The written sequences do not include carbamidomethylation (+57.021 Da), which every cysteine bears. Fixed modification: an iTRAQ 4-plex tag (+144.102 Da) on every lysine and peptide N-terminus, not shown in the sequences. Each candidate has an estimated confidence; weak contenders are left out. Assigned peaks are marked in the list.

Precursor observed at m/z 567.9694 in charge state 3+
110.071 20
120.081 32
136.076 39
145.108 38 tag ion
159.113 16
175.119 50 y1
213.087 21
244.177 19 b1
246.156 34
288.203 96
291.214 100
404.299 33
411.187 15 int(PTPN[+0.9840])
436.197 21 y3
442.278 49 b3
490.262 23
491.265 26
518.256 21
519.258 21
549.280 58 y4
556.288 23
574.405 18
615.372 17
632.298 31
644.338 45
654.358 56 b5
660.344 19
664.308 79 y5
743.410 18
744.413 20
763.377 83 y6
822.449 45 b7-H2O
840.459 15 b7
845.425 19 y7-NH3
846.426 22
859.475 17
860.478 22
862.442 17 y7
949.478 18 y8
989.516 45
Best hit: VPTPN[+0.9840]VSVVDLTCR
Conf.: very strong, 98%
Modified residues: deamidation on N5
Elemental formula: C70[13C]3H124N19[15N]O24S
Calculated monoisotopic mass: 1700.8889 Da
Precursor error: -1.5 ppm
Bonds covered: 10 of 13
Measured neutral mass: 1700.886 Da
Residues whose order the peaks leave open: P2-T3, P4-N5, T12-C13

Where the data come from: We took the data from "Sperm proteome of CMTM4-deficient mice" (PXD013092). The analysed material came from Mus musculus. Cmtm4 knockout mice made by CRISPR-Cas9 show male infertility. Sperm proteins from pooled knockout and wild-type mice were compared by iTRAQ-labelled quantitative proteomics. Sample conditions: material: sperm; itraq mix: Cmtm4 knockout and wild type. Digestion was done with trypsin. The instrument used was Q Exactive.